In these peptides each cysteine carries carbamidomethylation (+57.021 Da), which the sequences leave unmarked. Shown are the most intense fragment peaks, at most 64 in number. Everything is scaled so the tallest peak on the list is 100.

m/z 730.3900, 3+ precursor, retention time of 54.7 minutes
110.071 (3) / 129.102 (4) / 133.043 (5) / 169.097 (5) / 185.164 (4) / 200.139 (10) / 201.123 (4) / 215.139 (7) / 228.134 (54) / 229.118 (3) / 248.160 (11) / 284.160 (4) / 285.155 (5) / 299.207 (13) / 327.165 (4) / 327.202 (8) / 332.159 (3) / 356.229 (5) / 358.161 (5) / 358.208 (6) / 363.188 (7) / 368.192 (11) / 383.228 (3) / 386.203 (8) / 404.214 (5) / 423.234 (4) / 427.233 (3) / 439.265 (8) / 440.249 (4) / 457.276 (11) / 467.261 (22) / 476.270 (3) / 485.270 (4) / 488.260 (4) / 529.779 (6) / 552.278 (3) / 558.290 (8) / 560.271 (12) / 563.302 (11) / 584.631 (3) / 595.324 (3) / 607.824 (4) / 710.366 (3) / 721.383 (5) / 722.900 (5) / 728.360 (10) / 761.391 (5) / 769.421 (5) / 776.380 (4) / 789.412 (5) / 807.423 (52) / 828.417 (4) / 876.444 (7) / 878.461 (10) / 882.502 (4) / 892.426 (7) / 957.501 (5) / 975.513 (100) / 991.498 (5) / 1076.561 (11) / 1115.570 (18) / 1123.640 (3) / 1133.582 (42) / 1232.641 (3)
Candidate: (+43.01)-AYGPGLKGGLVGTPAPFSIDTK 99%
Formula: C100H157N25O30
Calculated monoisotopic mass: 2188.1528 Da
Precursor mass error: -2.1 ppm
Explained intensity: 68%
Cleavages seen: 11 of 21
From protein: Filamin-C (FLNC, Q14315)
Order not fixed by the main ion series: A1-L10, T21-K22
Interpreted peaks:
y1-H2O: 129.102
PA internal: 169.097
SI internal: 201.123
GGL internal: 228.134
ID internal: 229.118
y2: 248.160
GLK internal: 299.207
GTPA internal: 327.165
GGLV internal: 327.202
PFS internal: 332.159
GLKG internal: 356.229
y3: 363.188
y7^2: 404.214
y4: 476.270
y9^2: 488.260
y10-H2O^2: 529.779
y11-H2O^2: 558.290
PFSID internal: 560.271
y5: 563.302
b13^2: 607.824
y6: 710.366
y15-H2O^2: 721.383
y7-H2O: 789.412
y7: 807.423
y8: 878.461
y9: 975.513
y10: 1076.561
y11-H2O: 1115.570
y11: 1133.582
y12: 1232.641

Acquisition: The sample analysed here came from Homo sapiens. Fragmentation was carried out by HCD.